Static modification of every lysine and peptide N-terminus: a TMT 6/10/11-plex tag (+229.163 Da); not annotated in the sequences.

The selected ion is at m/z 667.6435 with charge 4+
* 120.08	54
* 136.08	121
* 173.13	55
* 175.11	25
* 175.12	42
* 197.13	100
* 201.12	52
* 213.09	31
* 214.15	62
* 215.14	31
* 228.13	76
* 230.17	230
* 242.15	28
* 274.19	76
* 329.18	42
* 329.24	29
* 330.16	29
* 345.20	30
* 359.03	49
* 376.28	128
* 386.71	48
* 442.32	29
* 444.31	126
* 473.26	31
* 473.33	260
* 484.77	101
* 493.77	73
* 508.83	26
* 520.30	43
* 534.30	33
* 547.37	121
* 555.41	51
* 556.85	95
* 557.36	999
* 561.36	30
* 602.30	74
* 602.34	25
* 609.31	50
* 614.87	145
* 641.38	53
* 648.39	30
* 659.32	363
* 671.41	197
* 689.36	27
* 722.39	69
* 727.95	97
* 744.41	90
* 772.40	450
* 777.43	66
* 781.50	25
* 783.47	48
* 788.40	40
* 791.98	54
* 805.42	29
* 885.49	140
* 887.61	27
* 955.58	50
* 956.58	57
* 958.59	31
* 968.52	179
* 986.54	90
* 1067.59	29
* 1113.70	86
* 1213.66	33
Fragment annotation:
  173.13 int TV-CO
  197.13 int LT-H2O
  201.12 int TV
  213.09 int DP
  214.15 int QI-CO
  215.14 int LT
  228.13 int VQ
  230.17 cleaved tag
  242.15 int QI
  329.18 int TVQ
  345.20 b1
  376.28 y1
  444.31 y4++
  473.26 b3
  473.33 y2
  508.83 y5++
  557.36 y6++
  602.30 b4
  614.87 y7++
  641.38 int PEGK
  659.32 b5
  671.41 y8++
  727.95 y9++
  744.41 a6
  772.40 b6
  783.47 y10-NH3++
  791.98 y10++
  885.49 b7
  887.61 y4
  968.52 b8-H2O
  986.54 b8
  1067.59 b9-H2O
  1113.70 y6
  1213.66 b10
Assignment: DAGEGLLTVQILDPEGKPK 99%
Molecular formula: C111[13C]12H206N25[15N]3O36
Precursor mass error: -0.5 ppm
Share of listed intensity explained: 74%
Bond coverage: 16 of 18
Protein match: Filamin C (FLNC, A0A3Q2HZB0)
Position in protein: 1766-1784
Precursor neutral mass: 2666.545 Da

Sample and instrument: Derived from Equus caballus. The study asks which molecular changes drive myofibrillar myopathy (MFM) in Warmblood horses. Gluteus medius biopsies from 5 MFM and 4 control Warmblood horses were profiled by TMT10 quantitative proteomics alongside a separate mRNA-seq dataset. The sample: strain: Warmblood; material: gluteus medius muscle; mixed groups: myofibrillar myopathy and control horses in one TMT10 set; extract: RIPA buffer protein extract, tryptic peptides. The peptides result from digestion with trypsin. Measured on Q Exactive HF.